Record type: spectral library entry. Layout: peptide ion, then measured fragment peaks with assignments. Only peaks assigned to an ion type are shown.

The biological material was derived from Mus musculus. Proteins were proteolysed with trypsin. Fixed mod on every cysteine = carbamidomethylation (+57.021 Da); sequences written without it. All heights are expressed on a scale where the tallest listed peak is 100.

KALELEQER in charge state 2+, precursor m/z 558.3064
101.071 10 Q immonium
101.108 10 a1
102.055 13 E immonium
158.092 9 y1-NH3
175.119 52 y1
182.128 7 b2-H2O
183.112 13 b2-NH3
200.139 15 b2
295.212 8 b3-H2O
296.197 9 b3-NH3
313.223 6 b3
314.172 17 int(ALE)
432.220 14 y3
549.793 23 p-NH3^2
561.260 21 y4
656.334 7 y5-H2O
674.345 51 y5
785.378 13 y6-H2O
803.385 54 y6
916.473 92 y7
987.509 100 y8
Estimated probability: 0.99